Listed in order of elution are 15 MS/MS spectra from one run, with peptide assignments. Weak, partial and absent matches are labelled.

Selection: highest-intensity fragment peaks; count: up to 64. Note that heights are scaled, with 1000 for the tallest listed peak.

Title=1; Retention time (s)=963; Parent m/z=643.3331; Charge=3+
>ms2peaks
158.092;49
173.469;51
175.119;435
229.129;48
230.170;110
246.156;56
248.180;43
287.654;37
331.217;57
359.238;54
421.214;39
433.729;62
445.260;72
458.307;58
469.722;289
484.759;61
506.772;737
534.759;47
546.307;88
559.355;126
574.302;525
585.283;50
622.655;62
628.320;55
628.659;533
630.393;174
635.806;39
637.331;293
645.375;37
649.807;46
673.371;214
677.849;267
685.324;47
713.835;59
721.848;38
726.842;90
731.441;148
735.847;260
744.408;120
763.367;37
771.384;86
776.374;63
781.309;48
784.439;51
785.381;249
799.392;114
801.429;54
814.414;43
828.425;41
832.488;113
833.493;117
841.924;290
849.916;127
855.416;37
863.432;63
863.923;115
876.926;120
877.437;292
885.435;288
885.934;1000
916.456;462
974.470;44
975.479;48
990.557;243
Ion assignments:
175.12: y1+
246.16: y2+
359.24: y3+
458.31: y4+
559.36: y5+
630.39: y6+
731.44: y7+
832.49: y8+
990.56: y10+
628.32: y13++
677.85: y14++
799.39: y16++
331.22: b1+
445.26: b2+
574.30: b3+
673.37: b4+
744.41: b5+
801.43: b6+
158.09: y1-NH3+
229.13: y2-NH3+
546.31: a3+
645.38: a4+
637.33: precursor-H2O+++
230.17: whole tag
833.49: y8+ isotope
Interpretation: (+229.16)-TNEVAGDGTTTATVLAR with a sodium ion in place of a proton (+21.982 Da) (unlocalised) (0.90)
Observed mass: 1926.977 Da

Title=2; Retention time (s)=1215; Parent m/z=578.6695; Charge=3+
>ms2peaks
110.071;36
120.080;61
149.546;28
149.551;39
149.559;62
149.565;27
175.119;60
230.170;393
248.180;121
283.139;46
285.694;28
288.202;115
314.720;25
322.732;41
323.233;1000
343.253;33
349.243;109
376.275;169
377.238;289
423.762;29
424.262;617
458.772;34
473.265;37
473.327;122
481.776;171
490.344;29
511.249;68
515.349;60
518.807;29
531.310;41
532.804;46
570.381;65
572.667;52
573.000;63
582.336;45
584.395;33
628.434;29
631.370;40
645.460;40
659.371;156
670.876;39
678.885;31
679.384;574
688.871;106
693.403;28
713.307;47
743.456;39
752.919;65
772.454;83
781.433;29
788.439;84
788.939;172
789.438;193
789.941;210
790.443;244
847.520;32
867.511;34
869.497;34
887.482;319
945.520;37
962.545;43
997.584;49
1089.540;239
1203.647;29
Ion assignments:
376.28: y1+
645.46: y3+
323.23: y3++
847.52: y5+
424.26: y5++
962.55: y6+
481.78: y6++
679.38: y10++
377.24: b1+
531.31: b3+
659.37: b4+
772.45: b5+
887.48: b6+
1089.54: b8+
515.35: y2-NH3+
628.43: y3-NH3+
314.72: y3-NH3++
743.46: y4-NH3+
945.52: y6-NH3+
473.27: y6-NH3++
670.88: y10-NH3++
349.24: a1+
572.67: precursor-H2O+++
283.14: PGQ internal
511.25: PGQLN(+0.98) internal
120.08: F immonium
230.17: whole tag
573.00: precursor-H2O+++ isotope
Interpretation: (+229.16)-FPGQLN(+0.98)SDLRK(+229.16) (0.99)
Calculated mass: 1732.9878 Da | Precursor mass error: -0.6 ppm | Backbone bonds with an ion: 7 of 10 | Observed mass: 1732.987 Da

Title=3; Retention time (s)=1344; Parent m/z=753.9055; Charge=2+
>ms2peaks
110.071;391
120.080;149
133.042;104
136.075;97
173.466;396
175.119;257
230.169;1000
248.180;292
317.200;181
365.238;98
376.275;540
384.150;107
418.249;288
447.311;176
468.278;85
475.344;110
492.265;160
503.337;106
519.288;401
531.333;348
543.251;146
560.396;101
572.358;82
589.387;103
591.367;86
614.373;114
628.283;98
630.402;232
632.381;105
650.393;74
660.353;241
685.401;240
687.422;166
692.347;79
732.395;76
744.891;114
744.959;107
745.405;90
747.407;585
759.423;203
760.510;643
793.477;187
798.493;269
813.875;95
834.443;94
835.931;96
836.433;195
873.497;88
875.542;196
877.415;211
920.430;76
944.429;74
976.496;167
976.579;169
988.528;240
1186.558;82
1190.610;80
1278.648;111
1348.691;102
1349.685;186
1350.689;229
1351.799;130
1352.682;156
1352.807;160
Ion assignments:
175.12: y1+
519.29: y5+
877.42: y8+
1190.61: y11+
317.20: b1+
418.25: b2+
531.33: b3+
630.40: b4+
687.42: b5+
873.50: b6+
988.53: b7+
503.34: a3+
230.17: whole tag
Interpretation: (+229.16)-STIVGWN(+0.98)STVGR (0.99)
Calculated mass: 1505.8041 Da | Precursor mass error: -5.1 ppm | Backbone bonds with an ion: 8 of 11 | Observed mass: 1505.796 Da

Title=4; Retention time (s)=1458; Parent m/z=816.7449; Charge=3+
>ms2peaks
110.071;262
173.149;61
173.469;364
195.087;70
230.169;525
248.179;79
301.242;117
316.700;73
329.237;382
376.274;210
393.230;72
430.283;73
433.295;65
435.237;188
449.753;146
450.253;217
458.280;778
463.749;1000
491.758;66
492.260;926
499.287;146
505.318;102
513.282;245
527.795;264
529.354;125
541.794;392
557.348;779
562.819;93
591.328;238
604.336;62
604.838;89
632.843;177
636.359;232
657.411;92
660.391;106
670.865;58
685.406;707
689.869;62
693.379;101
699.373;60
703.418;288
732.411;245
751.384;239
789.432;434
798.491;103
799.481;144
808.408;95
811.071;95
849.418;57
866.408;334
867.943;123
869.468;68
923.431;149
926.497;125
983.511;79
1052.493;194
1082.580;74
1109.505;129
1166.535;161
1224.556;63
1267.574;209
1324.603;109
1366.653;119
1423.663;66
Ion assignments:
376.27: y1+
505.32: y2+
636.36: y3+
751.38: y4+
866.41: y5+
1052.49: y6+
1166.54: y7+
1267.57: y8+
1366.65: y9+
923.43: y13++
393.23: b1+
732.41: b4+
926.50: b5+
463.75: b5++
983.51: b6+
492.26: b6++
1082.58: b7+
541.79: b7++
591.33: b8++
849.42: b12++
632.84: b9-H2O++
689.87: b10-H2O++
811.07: precursor-NH3+++
110.07: H immonium
230.17: whole tag
Interpretation: (+229.16)-YPIEH(+57.02)GVVTNWDDMEK(+229.16) (0.35); or (+229.16)-YPIE(+57.02)HGVVTNWDDMEK(+229.16) (0.20)
Same sequence; the site is what is uncertain.
Observed mass: 2447.213 Da

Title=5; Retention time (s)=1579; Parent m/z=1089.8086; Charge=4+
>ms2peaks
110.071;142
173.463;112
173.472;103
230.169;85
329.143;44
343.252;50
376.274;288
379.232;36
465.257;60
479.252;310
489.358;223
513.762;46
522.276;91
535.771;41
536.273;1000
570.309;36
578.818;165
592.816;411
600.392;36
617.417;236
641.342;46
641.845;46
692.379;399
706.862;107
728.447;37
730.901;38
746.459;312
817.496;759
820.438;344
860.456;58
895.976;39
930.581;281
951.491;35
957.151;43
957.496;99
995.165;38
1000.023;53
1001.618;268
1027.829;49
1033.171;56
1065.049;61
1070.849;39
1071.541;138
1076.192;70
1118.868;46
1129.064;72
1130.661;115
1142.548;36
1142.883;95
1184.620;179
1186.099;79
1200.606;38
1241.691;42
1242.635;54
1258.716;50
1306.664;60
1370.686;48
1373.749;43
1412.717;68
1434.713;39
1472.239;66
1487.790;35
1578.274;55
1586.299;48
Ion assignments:
376.27: y1+
489.36: y2+
617.42: y3+
746.46: y4+
817.50: y5+
930.58: y6+
1001.62: y7+
1130.66: y8+
1258.72: y9+
1373.75: y10+
1487.79: y11+
1472.24: y24++
1586.30: y26++
343.25: b1+
692.38: b4+
820.44: b5+
957.50: b6+
479.25: b6++
1071.54: b7+
536.27: b7++
1184.62: b8+
592.82: b8++
641.34: b9++
1412.72: b10+
706.86: b10++
860.46: b13++
895.98: b14++
1000.02: b16++
1129.06: b18++
1242.64: b20++
1306.66: b21++
1370.69: b22++
1434.71: b23++
1033.17: b25+++
1118.87: b27+++
1142.55: b28+++
600.39: y3-NH3+
728.45: y4-H2O+
1241.69: y9-NH3+
329.14: QEA internal
379.23: PPLA internal
110.07: H immonium
230.17: whole tag
641.85: b9++ isotope
1142.88: b28+++ isotope
Interpretation: (+229.16)-IYADQHNIPMPPLAHAEELNQQQNDQEAIAEQLK(+229.16) as its M+1 isotope (0.99)
Calculated mass: 4354.2058 Da | Backbone bonds with an ion: 26 of 33 | Observed mass: 4355.205 Da (M+1 peak)

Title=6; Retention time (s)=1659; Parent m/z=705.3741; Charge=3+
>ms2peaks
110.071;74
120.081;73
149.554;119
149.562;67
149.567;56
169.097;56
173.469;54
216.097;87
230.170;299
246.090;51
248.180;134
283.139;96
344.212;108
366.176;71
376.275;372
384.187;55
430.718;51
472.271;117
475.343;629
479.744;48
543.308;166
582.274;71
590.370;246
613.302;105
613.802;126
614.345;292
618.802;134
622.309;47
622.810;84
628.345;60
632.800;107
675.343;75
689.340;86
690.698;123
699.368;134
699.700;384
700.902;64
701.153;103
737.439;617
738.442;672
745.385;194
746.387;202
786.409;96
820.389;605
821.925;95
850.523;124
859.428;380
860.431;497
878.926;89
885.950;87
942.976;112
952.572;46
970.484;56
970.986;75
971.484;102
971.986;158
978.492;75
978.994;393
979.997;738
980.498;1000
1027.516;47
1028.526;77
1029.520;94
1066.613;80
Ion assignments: -
Interpretation: not identified
Observed mass: 2113.100 Da

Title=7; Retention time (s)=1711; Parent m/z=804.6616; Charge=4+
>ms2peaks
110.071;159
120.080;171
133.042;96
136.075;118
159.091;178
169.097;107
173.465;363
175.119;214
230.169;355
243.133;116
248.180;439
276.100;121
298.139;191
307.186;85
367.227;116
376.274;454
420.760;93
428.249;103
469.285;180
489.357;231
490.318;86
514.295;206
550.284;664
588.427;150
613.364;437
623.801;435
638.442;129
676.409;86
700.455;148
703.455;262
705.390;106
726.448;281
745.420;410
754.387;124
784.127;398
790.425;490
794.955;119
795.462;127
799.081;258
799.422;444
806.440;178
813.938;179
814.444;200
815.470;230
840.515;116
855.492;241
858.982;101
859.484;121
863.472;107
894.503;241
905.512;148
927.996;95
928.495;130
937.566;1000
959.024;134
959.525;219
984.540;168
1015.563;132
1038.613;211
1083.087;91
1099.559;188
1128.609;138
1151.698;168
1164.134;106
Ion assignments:
376.27: y1+
489.36: y2+
588.43: y3+
703.46: y4+
840.52: y5+
420.76: y5++
937.57: y6+
469.29: y6++
1038.61: y7+
1151.70: y8+
676.41: y10++
813.94: y12++
863.47: y13++
928.00: y14++
367.23: b1+
514.30: b2+
613.36: b3+
307.19: b3++
726.45: b4+
855.49: b5+
428.25: b5++
984.54: b6+
1099.56: b7+
550.28: b7++
623.80: b8++
243.13: LE internal
110.07: H immonium
120.08: F immonium
133.04: C(cam) immonium
230.17: whole tag
814.44: y12++ isotope
928.50: y14++ isotope
Interpretation: (+229.16)-HFVLEEDM(+15.99)LEVDC(+57.02)TVLTPHDVLK(+229.16) as its M+2 isotope (0.90)
Calculated mass: 3212.6503 Da | Backbone bonds with an ion: 20 of 22 | Observed mass: 3214.617 Da (M+2 peak)

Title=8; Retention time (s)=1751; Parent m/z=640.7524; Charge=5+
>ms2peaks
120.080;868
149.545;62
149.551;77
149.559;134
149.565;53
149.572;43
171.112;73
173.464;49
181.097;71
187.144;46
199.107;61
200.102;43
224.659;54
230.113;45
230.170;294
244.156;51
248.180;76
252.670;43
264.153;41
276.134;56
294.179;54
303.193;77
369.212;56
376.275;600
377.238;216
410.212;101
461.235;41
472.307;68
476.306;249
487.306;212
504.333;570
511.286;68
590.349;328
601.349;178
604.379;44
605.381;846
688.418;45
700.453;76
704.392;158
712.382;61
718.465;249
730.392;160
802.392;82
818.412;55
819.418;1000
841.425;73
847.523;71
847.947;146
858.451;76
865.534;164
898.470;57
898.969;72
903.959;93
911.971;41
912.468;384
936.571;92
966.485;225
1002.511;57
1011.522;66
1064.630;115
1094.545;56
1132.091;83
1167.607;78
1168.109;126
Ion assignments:
376.28: y1+
504.33: y2+
252.67: y2++
605.38: y3+
303.19: y3++
718.47: y4+
865.53: y5+
936.57: y6+
1064.63: y8+
377.24: b1+
476.31: b2+
590.35: b3+
704.39: b4+
819.42: b5+
966.49: b6+
1094.55: b7+
847.95: b10++
912.47: b11++
1011.52: b13++
1132.09: b16++
1167.61: b17++
487.31: y2-NH3+
244.16: y2-NH3++
700.45: y4-H2O+
847.52: y5-H2O+
802.39: b5-NH3+
903.96: b11-NH3++
1002.51: b13-H2O++
171.11: IG internal
181.10: PT-H2O internal
199.11: PT internal
200.10: GAA internal
230.11: TQ internal
276.13: FQ internal
369.21: PTIG internal
472.31: NK(+229.16) internal
511.29: PTIGAA internal
601.35: ENK(+229.16) internal
730.39: ENK(+229.16)E internal
120.08: F immonium
230.17: whole tag
1168.11: b17++ isotope
Interpretation: (+229.16)-FVNNDFQENK(+229.16)EPTIGAAFLTQK(+229.16) as its M+1 isotope (0.99)
Calculated mass: 3197.7329 Da | Backbone bonds with an ion: 17 of 21 | Observed mass: 3198.726 Da (M+1 peak)

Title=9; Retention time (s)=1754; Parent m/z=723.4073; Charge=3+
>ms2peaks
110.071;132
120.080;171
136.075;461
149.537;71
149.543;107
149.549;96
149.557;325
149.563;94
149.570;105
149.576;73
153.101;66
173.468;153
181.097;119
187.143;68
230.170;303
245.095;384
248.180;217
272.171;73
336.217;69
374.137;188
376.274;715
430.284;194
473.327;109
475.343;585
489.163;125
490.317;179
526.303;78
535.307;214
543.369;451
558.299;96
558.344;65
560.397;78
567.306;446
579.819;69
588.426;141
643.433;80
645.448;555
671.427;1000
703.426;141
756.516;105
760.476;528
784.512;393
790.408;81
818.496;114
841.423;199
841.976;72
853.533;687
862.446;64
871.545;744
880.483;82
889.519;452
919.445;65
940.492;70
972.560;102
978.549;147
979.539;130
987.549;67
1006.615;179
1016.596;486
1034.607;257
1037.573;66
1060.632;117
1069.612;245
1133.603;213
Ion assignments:
376.27: y1+
475.34: y2+
588.43: y3+
645.45: y4+
760.48: y5+
889.52: y6+
1133.60: y8+
567.31: y8++
430.28: b2+
543.37: b3+
671.43: b4+
784.51: b5+
871.55: b6+
1034.61: b7+
972.56: y7-CH4SO+
1069.61: y8-CH4SO+
535.31: y8-CH4SO++
558.30: y8-H2O++
853.53: b6-H2O+
1016.60: b7-H2O+
643.43: a4+
756.52: a5+
1006.62: a7+
245.10: PM(+15.99) internal
374.14: PM(+15.99)E internal
489.16: PM(+15.99)EN(+0.98) internal
136.08: Y immonium
230.17: whole tag
Interpretation: (+229.16)-SLLQISYPM(+15.99)EN(+0.98)GIVK(+229.16) as its M+1 isotope (0.90)
Calculated mass: 2166.2012 Da | Backbone bonds with an ion: 12 of 14 | Observed mass: 2167.200 Da (M+1 peak)

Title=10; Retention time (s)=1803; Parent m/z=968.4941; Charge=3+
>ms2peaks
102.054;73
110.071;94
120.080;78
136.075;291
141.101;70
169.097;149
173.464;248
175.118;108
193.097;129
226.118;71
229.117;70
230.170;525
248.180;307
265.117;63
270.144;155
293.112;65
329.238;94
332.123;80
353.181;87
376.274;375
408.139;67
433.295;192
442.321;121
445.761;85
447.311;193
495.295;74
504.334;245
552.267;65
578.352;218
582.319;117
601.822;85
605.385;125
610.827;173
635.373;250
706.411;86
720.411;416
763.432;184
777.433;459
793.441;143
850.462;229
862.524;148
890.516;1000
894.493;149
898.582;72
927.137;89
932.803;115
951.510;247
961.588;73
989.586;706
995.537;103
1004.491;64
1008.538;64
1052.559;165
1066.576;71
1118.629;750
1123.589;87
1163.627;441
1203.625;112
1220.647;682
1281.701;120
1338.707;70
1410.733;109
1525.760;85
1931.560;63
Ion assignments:
376.27: y1+
447.31: y2+
635.37: y3+
763.43: y4+
850.46: y5+
951.51: y6+
1052.56: y7+
1123.59: y8+
1220.65: y9+
610.83: y9++
329.24: b1+
442.32: b2+
605.39: b3+
720.41: b4+
777.43: b5+
890.52: b6+
989.59: b7+
1118.63: b8+
1281.70: b9+
1410.73: b10+
1525.76: b11+
1203.63: y9-NH3+
601.82: y9-H2O++
862.52: a6+
961.59: a7+
141.10: PA-CO internal
169.10: PA internal
229.12: VE internal
265.12: EY-CO internal
270.14: TPA internal
293.11: EY internal
408.14: YED internal
102.05: E immonium
136.08: Y immonium
230.17: whole tag
Interpretation: (+229.16)-VLYDGLVEYEDGTPATTSQM(+57.02)AK(+229.16) (0.70)
Observed mass: 2902.460 Da

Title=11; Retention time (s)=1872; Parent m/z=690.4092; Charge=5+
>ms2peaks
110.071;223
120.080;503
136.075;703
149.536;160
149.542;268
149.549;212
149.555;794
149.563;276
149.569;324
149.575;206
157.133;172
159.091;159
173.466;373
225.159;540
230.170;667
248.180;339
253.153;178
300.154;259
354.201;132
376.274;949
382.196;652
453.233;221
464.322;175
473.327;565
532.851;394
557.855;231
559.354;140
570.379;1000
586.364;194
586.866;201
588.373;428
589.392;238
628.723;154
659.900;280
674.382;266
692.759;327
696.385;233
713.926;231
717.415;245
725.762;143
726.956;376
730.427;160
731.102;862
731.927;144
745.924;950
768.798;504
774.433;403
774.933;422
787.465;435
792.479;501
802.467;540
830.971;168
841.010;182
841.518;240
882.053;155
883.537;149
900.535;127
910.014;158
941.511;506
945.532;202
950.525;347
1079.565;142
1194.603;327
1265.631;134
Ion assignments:
376.27: y1+
473.33: y2+
570.38: y3+
464.32: y4++
532.85: y5++
589.39: y6++
726.96: y9++
841.01: y11++
557.86: b6++
586.36: b7++
659.90: b8++
717.42: b9++
745.92: b10++
802.47: b11++
941.51: b13++
300.15: DLA internal
110.07: H immonium
120.08: F immonium
136.08: Y immonium
230.17: whole tag
586.87: b7++ isotope
841.52: y11++ isotope
Interpretation: (+229.16)-K(+229.16)PM(+15.99)AIVGFN(+0.98)GLYDLAGFIHK(+229.16)PPK(+229.16) as its M+1 isotope (0.90)
Calculated mass: 3445.9971 Da | Backbone bonds with an ion: 15 of 22 | Observed mass: 3447.010 Da (M+1 peak)

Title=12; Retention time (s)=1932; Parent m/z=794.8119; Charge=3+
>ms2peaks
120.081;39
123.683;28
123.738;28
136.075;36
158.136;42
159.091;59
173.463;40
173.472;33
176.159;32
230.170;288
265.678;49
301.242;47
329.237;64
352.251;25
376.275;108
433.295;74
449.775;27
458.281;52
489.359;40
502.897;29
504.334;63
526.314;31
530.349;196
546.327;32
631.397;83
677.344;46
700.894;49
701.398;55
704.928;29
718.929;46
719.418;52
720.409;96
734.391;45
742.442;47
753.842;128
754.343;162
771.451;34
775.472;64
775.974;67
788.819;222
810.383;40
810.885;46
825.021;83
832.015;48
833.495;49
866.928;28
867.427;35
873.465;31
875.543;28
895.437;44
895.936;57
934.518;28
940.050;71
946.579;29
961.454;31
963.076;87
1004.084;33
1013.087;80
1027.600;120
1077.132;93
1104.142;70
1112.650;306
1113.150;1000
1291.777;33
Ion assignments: -
Interpretation: none found
Observed mass: 2381.414 Da

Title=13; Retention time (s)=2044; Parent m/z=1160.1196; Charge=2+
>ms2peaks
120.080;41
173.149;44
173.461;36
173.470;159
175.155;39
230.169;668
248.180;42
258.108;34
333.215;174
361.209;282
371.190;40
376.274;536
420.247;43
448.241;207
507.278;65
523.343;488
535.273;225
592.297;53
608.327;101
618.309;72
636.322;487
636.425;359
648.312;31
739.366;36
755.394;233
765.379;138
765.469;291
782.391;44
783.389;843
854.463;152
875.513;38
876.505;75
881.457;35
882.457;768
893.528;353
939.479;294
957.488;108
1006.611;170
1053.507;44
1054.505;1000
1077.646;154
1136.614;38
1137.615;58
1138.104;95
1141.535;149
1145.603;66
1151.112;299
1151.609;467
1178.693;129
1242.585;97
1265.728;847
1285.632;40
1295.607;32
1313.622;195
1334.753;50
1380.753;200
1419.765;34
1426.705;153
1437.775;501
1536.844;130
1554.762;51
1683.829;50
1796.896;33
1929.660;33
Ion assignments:
376.27: y1+
523.34: y2+
636.43: y3+
765.47: y4+
893.53: y5+
1006.61: y6+
1077.65: y7+
1178.69: y8+
1265.73: y9+
1380.75: y10+
1437.78: y11+
1536.84: y12+
361.21: b1+
448.24: b2+
535.27: b3+
636.32: b4+
783.39: b5+
882.46: b6+
939.48: b7+
1054.51: b8+
1141.54: b9+
1242.59: b10+
1313.62: b11+
1426.71: b12+
1554.76: b13+
1796.90: b15+
875.51: y5-H2O+
876.51: y5-NH3+
1419.77: y11-H2O+
618.31: b4-H2O+
765.38: b5-H2O+
1295.61: b11-H2O+
333.22: a1+
420.25: a2+
507.28: a3+
608.33: a4+
755.39: a5+
854.46: a6+
1285.63: a11+
1151.11: precursor-H2O++
1151.61: precursor-NH3++
258.11: QE internal
371.19: IQE internal
120.08: F immonium
230.17: whole tag
Interpretation: (+229.16)-MSSTFVGN(+0.98)STAIQELFK(+229.16) (0.99)
Calculated mass: 2318.2234 Da | Precursor mass error: +0.5 ppm | Backbone bonds with an ion: 16 of 16 | Observed mass: 2318.225 Da

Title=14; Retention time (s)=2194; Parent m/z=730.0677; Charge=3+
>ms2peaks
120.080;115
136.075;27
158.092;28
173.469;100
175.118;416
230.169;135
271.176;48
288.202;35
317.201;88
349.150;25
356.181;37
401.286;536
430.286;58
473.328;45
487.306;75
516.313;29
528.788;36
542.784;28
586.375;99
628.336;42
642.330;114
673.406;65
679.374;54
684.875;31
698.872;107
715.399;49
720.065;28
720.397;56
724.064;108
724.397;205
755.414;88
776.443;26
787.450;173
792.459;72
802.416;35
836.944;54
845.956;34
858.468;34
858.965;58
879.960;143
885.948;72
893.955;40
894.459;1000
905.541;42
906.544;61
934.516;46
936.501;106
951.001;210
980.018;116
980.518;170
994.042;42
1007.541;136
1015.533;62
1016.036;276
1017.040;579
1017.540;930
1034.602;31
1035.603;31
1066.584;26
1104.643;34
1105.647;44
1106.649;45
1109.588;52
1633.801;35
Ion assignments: -
Interpretation: no reliable match
Observed mass: 2187.181 Da

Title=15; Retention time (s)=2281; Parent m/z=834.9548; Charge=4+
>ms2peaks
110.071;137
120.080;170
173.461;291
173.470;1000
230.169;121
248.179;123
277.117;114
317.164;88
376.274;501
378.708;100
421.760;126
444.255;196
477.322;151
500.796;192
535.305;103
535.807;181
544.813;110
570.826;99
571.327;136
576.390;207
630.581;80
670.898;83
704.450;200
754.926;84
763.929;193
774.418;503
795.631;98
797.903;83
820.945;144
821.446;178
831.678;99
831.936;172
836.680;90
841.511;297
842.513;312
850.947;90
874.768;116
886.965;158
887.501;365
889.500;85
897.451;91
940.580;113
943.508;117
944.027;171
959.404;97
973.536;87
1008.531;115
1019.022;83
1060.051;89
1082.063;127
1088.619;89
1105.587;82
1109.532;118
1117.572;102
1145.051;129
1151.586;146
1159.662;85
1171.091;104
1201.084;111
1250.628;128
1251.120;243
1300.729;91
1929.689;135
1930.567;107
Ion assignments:
376.27: y1+
477.32: y2+
576.39: y3+
704.45: y4+
841.51: y5+
940.58: y6+
820.95: y13++
774.42: b5+
887.50: b6+
110.07: H immonium
120.08: F immonium
230.17: whole tag
821.45: y13++ isotope
842.51: y5+ isotope
Interpretation: (+229.16)-SQLSEILSAFELM(+15.99)DEGSQALVHQVTK(+229.16) as its M+2 isotope (0.85); or (+229.16)-SQLSEILSAFELM(+15.99)DEGSQ(+0.98)ALVHQVTK(+229.16) as its M+1 isotope (0.05)
The 1 Da shift has two readings: isotope or deamidation.
Calculated mass: 3333.7532 Da | Backbone bonds with an ion: 9 of 25 | Observed mass: 3335.790 Da (M+2 peak)

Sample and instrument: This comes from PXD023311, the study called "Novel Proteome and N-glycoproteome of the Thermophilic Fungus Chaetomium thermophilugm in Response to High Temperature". Species of origin: Thermochaetoides thermophila. Recorded for this sample: strain: CGMCC 3.17990; material: mycelium; medium: CCM medium; time: 3 days growth; temperature: 30, 50 and 55 °C mixed in one TMT set; fraction: 11. The digesting enzyme was trypsin. The peptide ions were fragmented by HCD; the mass spectrometer was Q Exactive Plus.